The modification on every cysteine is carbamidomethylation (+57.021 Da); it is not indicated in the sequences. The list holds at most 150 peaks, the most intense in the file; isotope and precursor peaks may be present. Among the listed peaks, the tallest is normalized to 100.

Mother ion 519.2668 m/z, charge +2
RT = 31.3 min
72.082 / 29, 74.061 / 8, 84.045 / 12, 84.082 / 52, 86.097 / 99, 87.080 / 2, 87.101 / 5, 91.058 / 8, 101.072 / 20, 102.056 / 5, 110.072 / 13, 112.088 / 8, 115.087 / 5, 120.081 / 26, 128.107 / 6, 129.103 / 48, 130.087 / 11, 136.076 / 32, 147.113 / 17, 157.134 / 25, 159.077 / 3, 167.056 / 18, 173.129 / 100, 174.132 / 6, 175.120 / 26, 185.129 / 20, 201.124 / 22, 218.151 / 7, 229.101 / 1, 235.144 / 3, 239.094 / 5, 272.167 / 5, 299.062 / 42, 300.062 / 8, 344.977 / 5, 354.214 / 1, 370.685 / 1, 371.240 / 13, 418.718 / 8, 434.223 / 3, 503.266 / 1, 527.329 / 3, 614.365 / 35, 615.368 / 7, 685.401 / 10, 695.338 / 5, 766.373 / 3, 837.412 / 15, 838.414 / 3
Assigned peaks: 147.113 -> y1 +K, 218.151 -> y2 +A, 434.223 -> y4 +SE, 695.338 -> y6 +FN, 766.373 -> y7 +A, 837.412 -> y8 +A, 201.124 -> b2 +TV, 129.103 -> y1-H2O, 130.087 -> y1-NH3, 74.061 -> a1, 173.129 -> a2, 72.082 -> Imm-V, 84.045 -> Imm-E-H2O, 84.082 -> Imm-K-NH3, 102.056 -> Imm-E, 120.081 -> Imm-F, 174.132 -> a2 isotope, 838.414 -> y8 isotope
Best candidate: TVAAFNSEAK
Estimated probability: 0.99
Next best: n/a
Formula: C45H72N12O16
Theoretical neutral mass: 1036.5189 Da
Share of listed intensity explained: 46%
Bonds covered: 6 of 9
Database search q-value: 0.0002

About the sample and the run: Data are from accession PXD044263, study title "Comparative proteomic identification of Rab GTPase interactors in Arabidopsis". Material from Arabidopsis thaliana was analysed. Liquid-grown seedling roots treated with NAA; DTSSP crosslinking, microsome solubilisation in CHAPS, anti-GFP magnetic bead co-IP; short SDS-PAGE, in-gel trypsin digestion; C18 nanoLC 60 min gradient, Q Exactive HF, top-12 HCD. The sample: strain: Col-0; material: roots; treatment: naphthyl acetic acid; dose: 5 µM; time: 3 days after treatment (17 days growth); medium: 0.3x Murashige and Skoog, 1% sucrose, liquid; extract: anti-GFP co-immunoprecipitation of crosslinked microsomes. Peptides were generated by digestion with trypsin.